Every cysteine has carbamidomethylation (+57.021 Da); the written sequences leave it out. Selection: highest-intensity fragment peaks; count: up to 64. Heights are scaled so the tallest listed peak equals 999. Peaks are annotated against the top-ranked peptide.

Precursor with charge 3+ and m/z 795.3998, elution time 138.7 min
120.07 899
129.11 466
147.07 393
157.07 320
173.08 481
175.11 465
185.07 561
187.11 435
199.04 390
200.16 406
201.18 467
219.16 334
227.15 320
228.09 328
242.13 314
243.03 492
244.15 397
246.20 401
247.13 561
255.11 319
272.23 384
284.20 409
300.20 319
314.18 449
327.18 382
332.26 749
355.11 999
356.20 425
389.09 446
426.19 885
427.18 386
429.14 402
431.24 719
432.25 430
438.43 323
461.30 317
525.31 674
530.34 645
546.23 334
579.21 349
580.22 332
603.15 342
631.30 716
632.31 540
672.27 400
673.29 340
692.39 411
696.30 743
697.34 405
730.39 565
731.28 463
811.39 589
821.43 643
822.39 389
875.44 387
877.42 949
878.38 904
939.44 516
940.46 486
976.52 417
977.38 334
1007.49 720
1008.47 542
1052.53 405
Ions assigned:
imm(F)	120.07
y1-H2O+	129.11
y1+	147.07
b2+	200.16
y3-H2O+	314.18
y3+	332.26
y4+	431.24
y5+	530.34
y6+	631.30
y7+	730.39
b9+	875.44
y8+ or b17++	877.42
y9+	976.52
y19++	1007.49
Match: QATAAVM[Oxidation]VSMDDTAVFVTVVGQK - leaning; else QATAAVMVSM[Oxidation]DDTAVFVTVVGQK - doubtful
These differ only in where the modification sits.
Observed mass: 2383.178 Da

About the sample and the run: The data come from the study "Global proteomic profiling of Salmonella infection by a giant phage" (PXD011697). Sample organism: Salmonella phage SPN3US. Enzymatic digestion was performed using trypsin. Spectra from Orbitrap Fusion Lumos. MS2 resolution: low (0.5 m/z tolerance).